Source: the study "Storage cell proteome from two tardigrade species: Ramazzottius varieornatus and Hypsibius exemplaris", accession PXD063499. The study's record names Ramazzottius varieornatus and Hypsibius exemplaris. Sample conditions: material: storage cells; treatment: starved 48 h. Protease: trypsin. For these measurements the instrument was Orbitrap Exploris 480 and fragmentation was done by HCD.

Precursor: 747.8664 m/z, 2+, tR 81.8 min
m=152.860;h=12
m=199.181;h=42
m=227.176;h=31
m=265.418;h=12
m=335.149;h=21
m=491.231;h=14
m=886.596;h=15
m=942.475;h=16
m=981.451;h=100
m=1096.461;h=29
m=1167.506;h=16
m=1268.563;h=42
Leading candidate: ILTADPSTFVDC[Carbamidomethyl]R
Reliability: 90%
Molecular formula: C64H103N17O22S | Explained intensity: 84% | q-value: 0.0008 | Neutral mass: 1493.718 Da
Fragment ions: a2+ 199.181, b2+ 227.176, y2+ 335.149, y8++ 491.231, y8+ 981.451, y9+ 1096.461, y10+ 1167.506, y11+ 1268.563